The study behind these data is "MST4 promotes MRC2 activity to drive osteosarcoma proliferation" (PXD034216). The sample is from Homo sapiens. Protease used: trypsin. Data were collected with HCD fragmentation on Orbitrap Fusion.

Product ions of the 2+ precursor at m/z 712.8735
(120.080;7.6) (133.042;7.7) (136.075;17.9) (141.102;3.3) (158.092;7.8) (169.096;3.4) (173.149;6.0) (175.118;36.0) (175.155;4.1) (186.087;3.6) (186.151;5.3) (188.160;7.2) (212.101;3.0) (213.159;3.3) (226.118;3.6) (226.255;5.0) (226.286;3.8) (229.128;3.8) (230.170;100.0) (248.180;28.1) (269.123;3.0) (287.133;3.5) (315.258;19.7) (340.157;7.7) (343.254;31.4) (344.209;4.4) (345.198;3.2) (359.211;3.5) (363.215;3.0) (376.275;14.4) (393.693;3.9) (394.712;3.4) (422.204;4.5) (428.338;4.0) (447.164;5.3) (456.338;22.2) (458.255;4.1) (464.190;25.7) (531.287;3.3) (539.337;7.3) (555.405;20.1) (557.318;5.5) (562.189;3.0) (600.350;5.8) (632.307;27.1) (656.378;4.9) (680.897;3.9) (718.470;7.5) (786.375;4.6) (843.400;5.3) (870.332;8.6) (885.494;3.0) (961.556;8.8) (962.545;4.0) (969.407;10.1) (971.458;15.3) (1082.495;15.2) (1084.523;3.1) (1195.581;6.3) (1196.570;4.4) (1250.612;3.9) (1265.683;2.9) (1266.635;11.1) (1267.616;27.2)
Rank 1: (+229.16)-LIVYQDC(+57.02)ER (99%)
Theoretical neutral mass: 1423.7332 Da
Precursor mass error: -0.6 ppm
Matched intensity: 55%
Backbone bonds with an ion: 6 of 8
Neutral mass: 1423.732 Da
Residues the ladder does not order: Q5-D6, C7-E8
Assigned peaks:
m/z 230.17: cleaved tag
m/z 175.12: y1
m/z 343.25: b1
m/z 464.19: y3
m/z 456.34: b2
m/z 555.41: b3
m/z 315.26: a1
m/z 136.08: imm Y
m/z 1082.50: y8
m/z 969.41: y7
m/z 961.56: b6
m/z 870.33: y6
m/z 158.09: y1-NH3
m/z 133.04: imm C(cam)
m/z 718.47: b4
m/z 447.16: y3-NH3
m/z 428.34: a2
m/z 287.13: y2-NH3
m/z 562.19: y4-NH3